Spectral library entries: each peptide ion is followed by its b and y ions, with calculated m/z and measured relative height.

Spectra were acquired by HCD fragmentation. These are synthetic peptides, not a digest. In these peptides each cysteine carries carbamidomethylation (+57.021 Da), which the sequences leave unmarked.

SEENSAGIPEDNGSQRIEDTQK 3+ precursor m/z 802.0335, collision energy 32
147.11	5	y(1)
217.08	22	b(2)
275.17	3	y(2)
346.12	7	b(3)
376.22	16	y(3)
460.17	3	b(4)
491.25	5	y(4)
547.20	3	b(5)
581.30	1	y(10)^2
618.24	1	b(6)
620.29	3	y(5)
638.32	11	y(11)^2
675.26	2	b(7)
695.83	7	y(12)^2
733.37	1	y(6)
760.35	4	y(13)^2
788.34	1	b(8)
808.88	100	y(14)^2
865.42	5	y(15)^2
885.39	2	b(9)
889.47	2	y(7)
893.93	13	y(16)^2
929.45	6	y(17)^2
972.97	4	y(18)^2
1017.53	1	y(8)
1029.99	2	y(19)^2
1094.51	1	y(20)^2
1104.56	1	y(9)
1161.59	3	y(10)
1275.63	5	y(11)
1390.66	3	y(12)
1519.70	2	y(13)
1616.75	13	y(14)

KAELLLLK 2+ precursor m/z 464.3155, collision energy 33
147.11	80	y(1)
200.14	8	b(2)
260.20	49	y(2)
329.18	8	b(3)
373.28	28	y(3)
400.27	1	y(7)^2
442.27	17	b(4)
486.36	15	y(4)
555.35	47	b(5)
599.45	18	y(5)
668.43	52	b(6)
728.49	46	y(6)
781.52	14	b(7)
799.53	100	y(7)

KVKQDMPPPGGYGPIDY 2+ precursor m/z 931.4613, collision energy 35
182.08	27	y(1)
297.11	26	y(2)
356.27	13	b(3)
462.75	10	b(8)^2
507.24	55	y(4)
564.27	35	y(5)
568.30	9	b(11)^2
599.35	24	b(5)
678.34	29	b(13)^2
726.87	10	b(14)^2
730.39	87	b(6)
783.41	19	b(15)^2
827.44	43	b(7)
840.92	12	b(16)^2
924.50	21	b(8)
938.43	52	y(9)
1035.48	100	y(10)
1078.57	16	b(10)
1132.53	63	y(11)
1135.59	22	b(11)
1263.57	22	y(12)
1298.66	21	b(12)
1355.68	34	b(13)

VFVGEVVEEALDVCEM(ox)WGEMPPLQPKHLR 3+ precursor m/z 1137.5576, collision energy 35
175.12	26	y(1)
247.14	98	b(2)
288.20	16	y(2)
346.21	8	b(3)
403.23	6	b(4)
425.26	18	y(3)
532.28	21	b(5)
543.33	13	y(9)^2
553.36	5	y(4)
631.34	5	b(6)
650.41	82	y(5)
778.47	16	y(6)
868.44	6	y(14)^2
988.61	19	y(8)
1062.51	4	y(17)^2
1085.66	100	y(9)
1216.70	7	y(10)
1402.76	9	y(12)
1588.84	5	y(13)

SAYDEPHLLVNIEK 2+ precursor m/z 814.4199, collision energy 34
147.11	81	y(1)
159.08	83	b(2)
276.16	71	y(2)
322.14	27	b(3)
389.24	31	y(3)
437.17	46	b(4)
483.29	49	y(8)^2
503.28	70	y(4)
531.82	47	y(9)^2
566.21	15	b(5)
602.35	57	y(5)
653.85	11	y(11)^2
715.43	68	y(6)
735.39	17	y(12)^2
770.90	4	y(13)^2
800.32	47	b(7)
828.52	60	y(7)
913.41	67	b(8)
965.58	31	y(8)
1026.49	62	b(9)
1062.63	100	y(9)
1125.56	42	b(10)
1191.67	10	y(10)
1239.60	61	b(11)
1306.70	19	y(11)
1352.68	10	b(12)
1469.76	8	y(12)
1481.73	5	b(13)

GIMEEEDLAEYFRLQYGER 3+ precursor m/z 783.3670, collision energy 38
171.11	49	b(2)
175.12	93	y(1)
181.10	31	y(3)^2
616.31	38	y(9)^2
680.84	11	y(10)^2
716.35	36	y(11)^2
765.39	19	y(6)
772.90	100	y(12)^2
830.41	42	y(13)^2
894.93	44	y(14)^2
959.45	55	y(15)^2
1023.97	54	y(16)^2